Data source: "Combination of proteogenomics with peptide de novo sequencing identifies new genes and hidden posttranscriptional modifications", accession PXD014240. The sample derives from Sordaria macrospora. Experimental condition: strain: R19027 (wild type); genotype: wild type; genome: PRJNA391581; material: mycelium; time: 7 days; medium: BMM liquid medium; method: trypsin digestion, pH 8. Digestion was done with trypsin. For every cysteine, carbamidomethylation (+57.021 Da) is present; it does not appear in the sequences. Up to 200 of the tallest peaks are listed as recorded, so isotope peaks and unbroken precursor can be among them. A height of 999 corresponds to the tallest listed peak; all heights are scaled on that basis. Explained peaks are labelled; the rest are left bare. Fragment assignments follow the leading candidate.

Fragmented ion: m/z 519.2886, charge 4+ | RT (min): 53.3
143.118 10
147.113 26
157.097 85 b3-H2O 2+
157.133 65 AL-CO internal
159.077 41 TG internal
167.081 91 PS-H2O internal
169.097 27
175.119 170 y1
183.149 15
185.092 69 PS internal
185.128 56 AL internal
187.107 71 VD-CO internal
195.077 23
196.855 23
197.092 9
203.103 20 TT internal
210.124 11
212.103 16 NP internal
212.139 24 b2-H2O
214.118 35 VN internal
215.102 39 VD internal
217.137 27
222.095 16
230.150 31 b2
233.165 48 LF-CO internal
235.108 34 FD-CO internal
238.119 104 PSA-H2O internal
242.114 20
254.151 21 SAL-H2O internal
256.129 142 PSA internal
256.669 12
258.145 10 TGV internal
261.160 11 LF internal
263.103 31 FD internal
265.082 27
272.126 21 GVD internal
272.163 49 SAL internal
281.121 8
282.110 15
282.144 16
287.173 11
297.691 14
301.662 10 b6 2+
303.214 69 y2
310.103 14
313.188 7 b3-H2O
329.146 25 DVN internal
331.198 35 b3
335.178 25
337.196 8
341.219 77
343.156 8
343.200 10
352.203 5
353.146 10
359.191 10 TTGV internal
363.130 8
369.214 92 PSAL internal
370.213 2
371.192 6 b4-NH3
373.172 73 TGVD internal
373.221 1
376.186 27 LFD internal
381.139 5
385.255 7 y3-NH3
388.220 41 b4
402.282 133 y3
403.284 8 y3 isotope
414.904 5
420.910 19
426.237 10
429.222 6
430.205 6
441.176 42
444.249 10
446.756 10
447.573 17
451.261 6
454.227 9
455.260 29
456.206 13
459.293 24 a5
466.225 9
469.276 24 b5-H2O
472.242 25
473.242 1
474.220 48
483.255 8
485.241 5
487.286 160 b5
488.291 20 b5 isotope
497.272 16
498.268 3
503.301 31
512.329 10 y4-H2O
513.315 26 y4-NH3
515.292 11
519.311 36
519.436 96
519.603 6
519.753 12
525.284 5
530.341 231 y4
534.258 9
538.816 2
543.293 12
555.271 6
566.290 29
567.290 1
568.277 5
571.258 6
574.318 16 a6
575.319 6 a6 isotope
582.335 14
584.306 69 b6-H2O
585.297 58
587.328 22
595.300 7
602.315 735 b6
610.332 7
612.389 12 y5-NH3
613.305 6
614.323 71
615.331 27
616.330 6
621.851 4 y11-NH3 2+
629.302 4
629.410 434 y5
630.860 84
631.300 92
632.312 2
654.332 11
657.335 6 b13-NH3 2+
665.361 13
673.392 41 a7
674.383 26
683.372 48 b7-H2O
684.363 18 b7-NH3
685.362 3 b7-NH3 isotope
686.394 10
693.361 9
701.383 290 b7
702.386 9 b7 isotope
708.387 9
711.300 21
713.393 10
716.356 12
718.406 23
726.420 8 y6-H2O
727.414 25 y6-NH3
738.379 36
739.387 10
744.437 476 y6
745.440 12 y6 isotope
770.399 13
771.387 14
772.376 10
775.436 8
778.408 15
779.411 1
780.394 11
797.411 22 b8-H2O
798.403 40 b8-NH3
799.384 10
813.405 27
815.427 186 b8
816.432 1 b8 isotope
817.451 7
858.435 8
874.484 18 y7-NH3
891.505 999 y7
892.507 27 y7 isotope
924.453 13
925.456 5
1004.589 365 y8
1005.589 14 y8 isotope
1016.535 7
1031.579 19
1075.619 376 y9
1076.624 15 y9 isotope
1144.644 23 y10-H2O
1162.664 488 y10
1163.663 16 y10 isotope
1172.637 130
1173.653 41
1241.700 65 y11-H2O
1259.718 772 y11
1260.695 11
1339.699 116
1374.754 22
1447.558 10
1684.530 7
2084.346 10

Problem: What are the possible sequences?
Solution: {"KTTGVDVNPSALFDVQVKR": "near certain"}

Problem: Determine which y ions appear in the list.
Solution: y1, y2, y3, y4, y5, y6, y7, y8, y9, y10 and y11.

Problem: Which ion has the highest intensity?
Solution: The ion y7 accounts for m/z 891.505: the last 7 residues (FDVQVKR), charge 1+.

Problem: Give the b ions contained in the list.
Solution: b2, b3, b4, b5, b6, b7 and b8.